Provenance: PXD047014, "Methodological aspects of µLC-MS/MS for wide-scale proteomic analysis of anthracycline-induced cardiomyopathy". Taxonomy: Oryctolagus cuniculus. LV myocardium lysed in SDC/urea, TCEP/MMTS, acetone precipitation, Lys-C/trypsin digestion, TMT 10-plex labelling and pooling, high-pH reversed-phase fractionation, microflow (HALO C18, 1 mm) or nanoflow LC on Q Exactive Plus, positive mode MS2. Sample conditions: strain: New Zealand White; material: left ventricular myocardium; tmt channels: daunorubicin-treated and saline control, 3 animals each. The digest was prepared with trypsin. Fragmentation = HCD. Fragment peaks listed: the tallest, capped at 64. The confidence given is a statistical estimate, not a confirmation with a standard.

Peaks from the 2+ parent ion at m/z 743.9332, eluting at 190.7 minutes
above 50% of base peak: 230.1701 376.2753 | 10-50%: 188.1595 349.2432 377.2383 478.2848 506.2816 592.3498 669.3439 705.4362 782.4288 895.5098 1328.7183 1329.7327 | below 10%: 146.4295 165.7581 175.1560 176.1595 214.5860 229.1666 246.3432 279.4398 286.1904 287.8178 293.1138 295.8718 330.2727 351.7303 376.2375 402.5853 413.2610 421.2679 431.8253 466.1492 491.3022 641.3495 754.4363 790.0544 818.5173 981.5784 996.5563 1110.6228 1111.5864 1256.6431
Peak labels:
ion	m/z
y1	376.2753
y2	491.3022
y3	592.3498
y4	705.4362
y5	818.5173
y6	981.5784
y7	1110.6228
b1	377.2383
b2	506.2816
b3	669.3439
b4	782.4288
b5	895.5098
b6	996.5563
b7	1111.5864
a1	349.2432
a2	478.2848
a3	641.3495
a4	754.4363
internal EY	293.1138
intact tag	230.1701
Best match: (+229.16)-FEYIITDK(+229.16)
Confidence in the match: high, 99%
Mods: a TMT 6/10/11-plex tag on the N-terminus and a TMT 6/10/11-plex tag on K8; Calculated mass: 1485.8485 Da; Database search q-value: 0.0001; Measured neutral mass: 1485.852 Da; Order taken from the database: none